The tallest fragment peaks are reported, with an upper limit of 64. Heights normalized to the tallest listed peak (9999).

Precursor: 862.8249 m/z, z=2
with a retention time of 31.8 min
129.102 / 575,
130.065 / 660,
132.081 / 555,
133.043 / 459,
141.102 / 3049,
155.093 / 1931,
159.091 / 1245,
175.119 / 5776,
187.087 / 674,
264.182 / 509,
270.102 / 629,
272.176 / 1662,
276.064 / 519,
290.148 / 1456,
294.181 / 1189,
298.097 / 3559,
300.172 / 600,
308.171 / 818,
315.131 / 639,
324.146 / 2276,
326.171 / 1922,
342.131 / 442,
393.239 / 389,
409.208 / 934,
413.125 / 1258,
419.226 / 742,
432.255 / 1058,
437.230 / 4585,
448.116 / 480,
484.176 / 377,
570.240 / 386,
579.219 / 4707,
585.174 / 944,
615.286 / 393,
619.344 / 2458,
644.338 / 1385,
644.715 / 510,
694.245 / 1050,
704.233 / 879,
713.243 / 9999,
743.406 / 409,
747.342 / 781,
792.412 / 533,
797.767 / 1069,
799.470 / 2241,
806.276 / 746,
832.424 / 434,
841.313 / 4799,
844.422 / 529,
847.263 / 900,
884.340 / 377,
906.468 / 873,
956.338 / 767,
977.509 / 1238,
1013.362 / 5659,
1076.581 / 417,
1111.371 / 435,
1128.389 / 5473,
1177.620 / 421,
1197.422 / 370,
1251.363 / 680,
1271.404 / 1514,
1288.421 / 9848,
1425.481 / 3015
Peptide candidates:
1) LWHC(+57.02)DGDFDC(+57.02)EDR 99%
Mods: carbamidomethylation on C4 and carbamidomethylation on C10 | Chemical formula: C71H97N21O26S2 | Monoisotopic mass: 1723.6355 Da | Intensity explained: 71% | Bonds covered: 11 of 12 | Measured neutral mass: 1723.635 Da | Residues whose order the peaks leave open: C10-E11
Annotation:
129.102 / 575 [unknown],
130.065 / 660 [unknown],
132.081 / 555 [unknown],
133.043 / 459 [C(cam) immonium],
141.102 / 3049 [unknown],
155.093 / 1931 [unknown],
159.091 / 1245 [W immonium],
175.119 / 5776 [y1],
187.087 / 674 [unknown],
264.182 / 509 [unknown],
270.102 / 629 [internal HC(+57.02)-CO],
272.176 / 1662 [a2],
276.064 / 519 [internal C(+57.02)D],
290.148 / 1456 [y2],
294.181 / 1189 [unknown],
298.097 / 3559 [internal HC(+57.02)],
300.172 / 600 [b2],
308.171 / 818 [unknown],
315.131 / 639 [unknown],
324.146 / 2276 [internal WH],
326.171 / 1922 [unknown],
342.131 / 442 [unknown],
393.239 / 389 [unknown],
409.208 / 934 [unknown],
413.125 / 1258 [internal HC(+57.02)D],
419.226 / 742 [unknown],
432.255 / 1058 [unknown],
437.230 / 4585 [b3],
448.116 / 480 [internal C(+57.02)DGD],
484.176 / 377 [internal WHC(+57.02)],
570.240 / 386 [unknown],
579.219 / 4707 [y4],
585.174 / 944 [unknown],
615.286 / 393 [unknown],
619.344 / 2458 [unknown],
644.338 / 1385 [unknown],
644.715 / 510 [y10++],
694.245 / 1050 [y5],
704.233 / 879 [y11-H2O++],
713.243 / 9999 [y11++],
743.406 / 409 [unknown],
747.342 / 781 [unknown],
792.412 / 533 [unknown],
797.767 / 1069 [y12-NH3++],
799.470 / 2241 [unknown],
806.276 / 746 [y12++],
832.424 / 434 [unknown],
841.313 / 4799 [y6],
844.422 / 529 [unknown],
847.263 / 900 [unknown],
884.340 / 377 [b7],
906.468 / 873 [unknown],
956.338 / 767 [y7],
977.509 / 1238 [unknown],
1013.362 / 5659 [y8],
1076.581 / 417 [unknown],
1111.371 / 435 [y9-NH3],
1128.389 / 5473 [y9],
1177.620 / 421 [unknown],
1197.422 / 370 [unknown],
1251.363 / 680 [unknown],
1271.404 / 1514 [y10-NH3],
1288.421 / 9848 [y10],
1425.481 / 3015 [y11]

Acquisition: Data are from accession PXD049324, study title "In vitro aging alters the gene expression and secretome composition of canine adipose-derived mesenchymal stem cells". organism=Canis lupus familiaris. Sample conditions: strain: adipose-derived mesenchymal stem cells; material: secretome (conditioned culture medium); health: healthy donor; medium: serum-free DMEM low glucose, 48 h; extract: TCA/deoxycholate protein precipitation, trypsin digest. Protease: trypsin. The instrument used was Q Exactive Plus.